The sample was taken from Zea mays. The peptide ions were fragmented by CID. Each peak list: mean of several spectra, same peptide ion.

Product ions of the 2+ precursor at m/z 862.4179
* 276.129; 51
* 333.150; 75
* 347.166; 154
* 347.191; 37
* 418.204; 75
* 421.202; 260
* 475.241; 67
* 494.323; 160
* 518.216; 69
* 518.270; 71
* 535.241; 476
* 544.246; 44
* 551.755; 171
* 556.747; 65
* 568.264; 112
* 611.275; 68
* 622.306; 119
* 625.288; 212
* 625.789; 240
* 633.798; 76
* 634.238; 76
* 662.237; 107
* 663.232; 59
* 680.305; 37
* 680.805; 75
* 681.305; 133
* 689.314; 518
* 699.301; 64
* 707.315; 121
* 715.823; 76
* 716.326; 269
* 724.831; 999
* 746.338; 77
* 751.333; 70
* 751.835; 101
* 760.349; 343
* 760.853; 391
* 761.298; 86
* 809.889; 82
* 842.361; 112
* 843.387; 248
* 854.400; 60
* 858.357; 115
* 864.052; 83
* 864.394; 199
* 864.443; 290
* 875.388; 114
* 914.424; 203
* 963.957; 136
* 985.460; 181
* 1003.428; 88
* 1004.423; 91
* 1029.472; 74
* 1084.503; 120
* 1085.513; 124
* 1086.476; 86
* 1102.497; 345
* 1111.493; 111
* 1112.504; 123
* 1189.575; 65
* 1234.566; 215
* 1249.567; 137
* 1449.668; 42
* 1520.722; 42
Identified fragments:
* 347.191 = y4
* 475.241 = y5 +Q
* 622.306 = y6 +F
* 1189.575 = y11
* 421.202 = b4
* 535.241 = b5 +N
* 746.338 = b7 +PN
* 875.388 = b8 +E
* 1003.428 = b9 +Q
* 1102.497 = b10 +V
* 1249.567 = b11 +F
* 518.216 = b5-NH3
* 858.357 = b8-NH3
* 1084.503 = b10-H2O
* 333.150 = internal-FAN
* 347.166 = internal-FQA
* 418.204 = internal-FQAA
* 568.264 = internal-PNEQV
* 1004.423 = b9 M+1
* 1085.513 = b10-H2O M+1
Putative peptide: TTFANPNEQVFQAAVS (almost certain)
Mods: none; Elemental formula: C76H114N20O26; Explained intensity: 28%; Cleavages seen: 8 of 15